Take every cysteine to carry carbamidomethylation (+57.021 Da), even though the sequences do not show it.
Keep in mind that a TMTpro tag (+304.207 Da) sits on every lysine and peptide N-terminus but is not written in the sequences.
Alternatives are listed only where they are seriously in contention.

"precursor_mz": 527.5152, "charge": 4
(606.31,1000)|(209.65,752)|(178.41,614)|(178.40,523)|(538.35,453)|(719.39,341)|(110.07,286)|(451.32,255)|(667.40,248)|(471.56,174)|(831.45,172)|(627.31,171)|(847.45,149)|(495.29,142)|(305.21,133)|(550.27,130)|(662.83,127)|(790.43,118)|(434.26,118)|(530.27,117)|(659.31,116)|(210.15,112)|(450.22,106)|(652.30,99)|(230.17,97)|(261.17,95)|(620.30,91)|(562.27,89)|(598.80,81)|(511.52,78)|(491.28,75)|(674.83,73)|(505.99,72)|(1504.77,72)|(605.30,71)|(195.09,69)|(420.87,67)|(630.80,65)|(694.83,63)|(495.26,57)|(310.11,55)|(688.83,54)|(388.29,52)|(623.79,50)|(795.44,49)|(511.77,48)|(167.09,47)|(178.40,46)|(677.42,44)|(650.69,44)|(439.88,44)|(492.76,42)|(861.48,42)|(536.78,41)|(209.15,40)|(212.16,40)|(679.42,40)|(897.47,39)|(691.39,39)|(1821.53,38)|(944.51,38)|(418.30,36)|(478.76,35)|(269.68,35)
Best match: EGDLAGHDM(ox)GHESK, 99%
Modified residues: oxidation on M9
Calculated mass: 2106.0297 Da
Mass error: +0.9 ppm
Matched intensity: 57%
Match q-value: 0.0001
From protein: Dachshund homolog 1 (DACH1, Q9UI36)
Location: 556-569
Protein's organism: Homo sapiens
Observed mass: 2106.032 Da
What each peak is: 110.07 [imm(H)], 167.09 [int GH-CO], 195.09 [int GH], 261.17 [y2-NH3++], 269.68 [y2++], 305.21 [tag ion], 310.11 [int GHD], 420.87 [y8+++], 434.26 [b1], 439.88 [y9+++], 451.32 [y1], 491.28 [b2], 492.76 [b7++], 511.52 [precursor-CH4SO++++], 511.77 [precursor-CH4SO++++ M+1], 530.27 [y7-CH4SO++], 538.35 [y2], 550.27 [b8++], 562.27 [y7++], 598.80 [y8-CH4SO++], 606.31 [b3], 623.79 [b9++], 627.31 [y9-CH4SO++], 630.80 [y8++], 652.30 [b10++], 659.31 [y9++], 662.83 [y10-CH4SO++], 667.40 [y3], 691.39 [a4], 694.83 [y10++], 719.39 [b4], 790.43 [b5], 847.45 [b6], 861.48 [y5], 944.51 [y6-CH4SO]

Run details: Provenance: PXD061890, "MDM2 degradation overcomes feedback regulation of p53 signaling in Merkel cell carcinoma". The sample originates from Homo sapiens. The study tests whether degrading MDM2 (KTX-049, KT-253) activates p53 more potently than inhibiting it (DS-3032) in Merkel cell carcinoma. In this dataset, virus-positive MCC cell lines MKL-1 and WaGa were treated in triplicate with DMSO, KTX-049 or DS-3032 for 1 or 24 h. Their proteomes were profiled by TMT multiplexing, with each run being one fraction of a cell-line plex. The proteins were cleaved with trypsin. Instrument used: Orbitrap Fusion Lumos. Fragmentation used: HCD.